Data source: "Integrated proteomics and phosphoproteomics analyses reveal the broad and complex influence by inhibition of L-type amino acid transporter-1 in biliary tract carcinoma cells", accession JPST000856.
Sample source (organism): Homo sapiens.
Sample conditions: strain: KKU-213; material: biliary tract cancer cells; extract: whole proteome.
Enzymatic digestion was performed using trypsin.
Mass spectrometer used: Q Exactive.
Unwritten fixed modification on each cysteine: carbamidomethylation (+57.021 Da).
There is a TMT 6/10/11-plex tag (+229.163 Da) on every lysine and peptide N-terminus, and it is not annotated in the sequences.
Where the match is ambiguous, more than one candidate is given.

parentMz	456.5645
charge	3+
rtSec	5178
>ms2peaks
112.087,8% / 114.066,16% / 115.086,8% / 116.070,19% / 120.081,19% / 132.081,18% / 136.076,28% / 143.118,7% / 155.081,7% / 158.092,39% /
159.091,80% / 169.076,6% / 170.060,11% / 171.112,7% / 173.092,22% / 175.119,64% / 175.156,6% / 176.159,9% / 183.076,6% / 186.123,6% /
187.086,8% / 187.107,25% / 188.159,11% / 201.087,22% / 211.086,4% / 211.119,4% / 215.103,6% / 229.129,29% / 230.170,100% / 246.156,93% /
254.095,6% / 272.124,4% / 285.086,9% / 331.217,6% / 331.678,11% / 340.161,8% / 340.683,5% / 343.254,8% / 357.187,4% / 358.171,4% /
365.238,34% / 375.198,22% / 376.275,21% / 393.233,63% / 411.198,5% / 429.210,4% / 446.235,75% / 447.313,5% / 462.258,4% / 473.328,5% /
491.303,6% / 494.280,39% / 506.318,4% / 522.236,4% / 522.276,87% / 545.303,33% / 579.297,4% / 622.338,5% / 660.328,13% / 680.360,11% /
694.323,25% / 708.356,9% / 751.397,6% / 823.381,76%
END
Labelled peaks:
ion	m/z
y1 +R	175.119
y2 +A	246.156
y3 +E	375.198
y4 +A	446.235
y5 +V	545.303
y6 +D	660.328
b1 +Y	393.233
b2 +E	522.276
b3 +W	708.356
b4 +D	823.381
y1-17	158.092
y2-17	229.129
y3-18	357.187
y3-17	358.171
y4-17	429.210
a1	365.238
a2	494.280
a3	680.360
internal VA-28	143.118
internal VA	171.112
internal AE-28	173.092
internal AE-18	183.076
internal DV-28	187.107
internal AE	201.087
internal DV	215.103
internal AEA	272.124
imm R-17	112.087
imm Y	136.076
imm W	159.091
tag ion	230.170
Shortlist:
1. YEWDVAEAR (confidence 99%)
Calculated monoisotopic mass: 1366.6720 Da | Matched intensity: 77% | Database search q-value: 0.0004 | Protein match: Elongation factor 2 (EEF2, P13639) | Protein positions: 639-647 | Protein's organism: Homo sapiens | Observed mass: 1366.672 Da | Residues whose order the peaks leave open: none